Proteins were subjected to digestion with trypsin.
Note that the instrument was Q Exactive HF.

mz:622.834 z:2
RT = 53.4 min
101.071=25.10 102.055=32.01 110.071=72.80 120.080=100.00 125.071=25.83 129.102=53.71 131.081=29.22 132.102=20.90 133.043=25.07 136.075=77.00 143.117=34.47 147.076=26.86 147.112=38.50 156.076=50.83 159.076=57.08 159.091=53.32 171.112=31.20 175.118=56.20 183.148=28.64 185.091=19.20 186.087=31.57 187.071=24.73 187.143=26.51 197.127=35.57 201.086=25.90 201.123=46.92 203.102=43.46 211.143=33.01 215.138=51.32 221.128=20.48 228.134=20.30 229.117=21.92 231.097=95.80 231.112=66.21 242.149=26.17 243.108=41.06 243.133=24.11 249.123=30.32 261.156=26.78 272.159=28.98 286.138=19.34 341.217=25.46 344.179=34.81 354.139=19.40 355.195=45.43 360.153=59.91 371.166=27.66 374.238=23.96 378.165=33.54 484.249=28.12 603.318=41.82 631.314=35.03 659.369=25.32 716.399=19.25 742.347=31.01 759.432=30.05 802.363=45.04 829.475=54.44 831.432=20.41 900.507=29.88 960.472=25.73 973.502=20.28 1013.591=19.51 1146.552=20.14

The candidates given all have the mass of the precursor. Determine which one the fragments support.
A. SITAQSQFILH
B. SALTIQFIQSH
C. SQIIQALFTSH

Answer: B (SALTIQFIQSH).

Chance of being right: 0.99
Annotated peaks:
156.08 → y1
243.11 → y2
371.17 → y3
484.25 → y4
631.31 → y5
973.50 → y8
159.08 → b2
272.16 → b3
354.14 → y3-NH3
742.35 → y6-NH3
355.20 → b4-H2O
131.08 → a2
101.07 → imm. Q
110.07 → imm. H
120.08 → imm. F